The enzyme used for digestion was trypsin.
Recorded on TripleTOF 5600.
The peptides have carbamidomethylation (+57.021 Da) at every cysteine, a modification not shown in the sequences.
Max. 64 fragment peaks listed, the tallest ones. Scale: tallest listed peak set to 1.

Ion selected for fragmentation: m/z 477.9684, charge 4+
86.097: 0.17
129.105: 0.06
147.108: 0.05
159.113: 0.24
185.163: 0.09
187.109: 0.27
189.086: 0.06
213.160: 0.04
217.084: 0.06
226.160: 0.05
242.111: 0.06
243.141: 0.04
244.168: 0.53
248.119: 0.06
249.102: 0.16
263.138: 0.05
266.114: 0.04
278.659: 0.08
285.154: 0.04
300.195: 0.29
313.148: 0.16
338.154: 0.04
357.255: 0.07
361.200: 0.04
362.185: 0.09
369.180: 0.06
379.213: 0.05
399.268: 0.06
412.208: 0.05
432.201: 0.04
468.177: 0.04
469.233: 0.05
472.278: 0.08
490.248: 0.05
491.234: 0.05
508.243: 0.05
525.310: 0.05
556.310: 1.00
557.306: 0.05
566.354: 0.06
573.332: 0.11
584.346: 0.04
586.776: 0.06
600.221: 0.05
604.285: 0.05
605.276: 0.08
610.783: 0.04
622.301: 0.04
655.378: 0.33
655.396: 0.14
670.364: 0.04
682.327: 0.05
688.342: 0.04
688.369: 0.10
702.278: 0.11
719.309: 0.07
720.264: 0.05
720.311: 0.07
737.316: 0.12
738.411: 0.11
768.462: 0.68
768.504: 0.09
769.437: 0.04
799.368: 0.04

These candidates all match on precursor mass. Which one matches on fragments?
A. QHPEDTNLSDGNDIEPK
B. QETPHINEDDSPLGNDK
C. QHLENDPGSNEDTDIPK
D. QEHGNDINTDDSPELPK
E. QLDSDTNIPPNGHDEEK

QHLENDPGSNEDTDIPK, choice C.

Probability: 99%
Annotated peaks: y2 at 244.17; y3 at 357.26; y4 at 472.28; y5 at 573.33; y6 at 688.34; y11++ at 586.78; b3 at 379.21; b4 at 508.24; b5 at 622.30; b6 at 737.32; b13++ at 719.31; y2-H2O at 226.16; y5-NH3 at 556.31; y5-NH3++ at 278.66; y7-H2O at 799.37; b2-H2O at 248.12; b2-NH3 at 249.10; b3-H2O at 361.20; b3-NH3 at 362.19; b4-H2O at 490.25; b4-NH3 at 491.23; b5-H2O at 604.29; b5-NH3 at 605.28; b6-NH3 at 720.31; immonium L/I at 86.10